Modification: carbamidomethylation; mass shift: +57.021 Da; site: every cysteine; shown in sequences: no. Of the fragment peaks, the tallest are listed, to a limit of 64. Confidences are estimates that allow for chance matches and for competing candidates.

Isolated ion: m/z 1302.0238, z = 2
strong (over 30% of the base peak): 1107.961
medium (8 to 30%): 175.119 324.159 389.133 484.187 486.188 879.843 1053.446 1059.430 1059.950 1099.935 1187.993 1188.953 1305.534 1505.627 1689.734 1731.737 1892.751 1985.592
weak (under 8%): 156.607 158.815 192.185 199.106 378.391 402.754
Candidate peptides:
1. MPCPPECPESLHDLMCQCWR | 0.90
Modifications: only the fixed ones | Molecular formula: C107H163N31O33S6 | Calculated monoisotopic mass: 2602.0354 Da | Matched intensity: 68% | Protein: Proto-oncogene tyrosine-protein kinase Src (SRC, P12931) | Protein positions: 484-503
Interpreted peaks: y_1 175.119; int(PPE) 324.159; b_3 389.133; int(CPPE) 484.187; b_4 486.188; y_7 1053.446; y_16 2+ 1059.430; y_17 2+ 1107.961; y_18 2+ 1187.993; y_9 1305.534; y_11 1505.627; y_13 1731.737

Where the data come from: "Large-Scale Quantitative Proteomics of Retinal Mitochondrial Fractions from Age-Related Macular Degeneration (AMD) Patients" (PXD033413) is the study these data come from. The sample was obtained from Homo sapiens. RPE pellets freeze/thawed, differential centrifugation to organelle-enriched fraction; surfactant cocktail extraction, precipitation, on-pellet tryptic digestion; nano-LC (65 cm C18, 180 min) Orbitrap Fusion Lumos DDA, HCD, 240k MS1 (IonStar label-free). Conditions of this sample: material: retinal pigment epithelium, organelle-enriched fraction; clinical group: early AMD (Minnesota Grading System stage 2). Proteins were digested with trypsin. What were the spectra measured on? Orbitrap Fusion Lumos.